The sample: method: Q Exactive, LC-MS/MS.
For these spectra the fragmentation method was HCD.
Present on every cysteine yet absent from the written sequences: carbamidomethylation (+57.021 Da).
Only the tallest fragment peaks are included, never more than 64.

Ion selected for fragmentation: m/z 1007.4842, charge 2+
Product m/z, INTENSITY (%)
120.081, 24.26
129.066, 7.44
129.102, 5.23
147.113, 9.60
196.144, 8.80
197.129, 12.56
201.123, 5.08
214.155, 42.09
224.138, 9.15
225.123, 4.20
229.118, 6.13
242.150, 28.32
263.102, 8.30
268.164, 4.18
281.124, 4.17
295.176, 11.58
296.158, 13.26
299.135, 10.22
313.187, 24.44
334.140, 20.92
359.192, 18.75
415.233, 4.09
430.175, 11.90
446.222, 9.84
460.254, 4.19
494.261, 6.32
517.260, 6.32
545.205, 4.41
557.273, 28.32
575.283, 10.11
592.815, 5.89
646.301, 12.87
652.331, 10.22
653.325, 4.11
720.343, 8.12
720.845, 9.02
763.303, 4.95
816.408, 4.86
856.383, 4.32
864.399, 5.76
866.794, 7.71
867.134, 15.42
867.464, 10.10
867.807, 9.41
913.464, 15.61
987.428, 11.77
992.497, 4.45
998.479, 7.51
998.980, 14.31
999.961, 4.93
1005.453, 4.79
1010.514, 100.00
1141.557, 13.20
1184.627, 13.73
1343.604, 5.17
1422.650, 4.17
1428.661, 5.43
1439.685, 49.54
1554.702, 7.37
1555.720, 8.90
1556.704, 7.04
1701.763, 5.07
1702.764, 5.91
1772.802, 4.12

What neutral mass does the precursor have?
Applying (m/z − 1.00728) × 2 yields 2012.954 Da.

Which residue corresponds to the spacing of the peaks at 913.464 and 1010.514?
Observed difference: 97.050. Matching residue: proline (P). Residue mass: 97.053.

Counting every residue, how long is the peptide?
19 residues.

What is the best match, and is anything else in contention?
QIAFDPSNMPPGIEASPDK (almost certain)

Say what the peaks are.
y1: 147.113
y3: 359.192
y4: 446.222
y5: 517.260
y6: 646.301
y8: 816.408
y9: 913.464
y10: 1010.514
y11: 1141.557
y14: 1439.685
y14 2+: 720.343
y15: 1554.702
y16: 1701.763
y17: 1772.802
b2: 242.150
b3: 313.187
b4: 460.254
b5: 575.283
y1-H2O: 129.102
y10-H2O: 992.497
y14-NH3: 1422.650
b2-H2O: 224.138
b2-NH3: 225.123
b3-H2O: 295.176
b3-NH3: 296.158
b5-H2O: 557.273
b8-NH3: 856.383
b9-NH3: 987.428
a2: 214.155
precursor-H2O 2+: 998.479
precursor-NH3 2+: 998.980
internal FD: 263.102
internal PGI: 268.164
internal PSN-H2O: 281.124
internal PSN: 299.135
internal AFD: 334.140
internal PSNM: 430.175
internal PPGIE: 494.261
imm(F): 120.081
y14 2+ isotope: 720.845
y16 isotope: 1702.764

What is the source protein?
Catalase (CAT, P04040), residues 331 to 349.

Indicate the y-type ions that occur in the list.
y1, y3, y4, y5, y6, y8, y9, y10, y11, y14, y15, y16 and y17.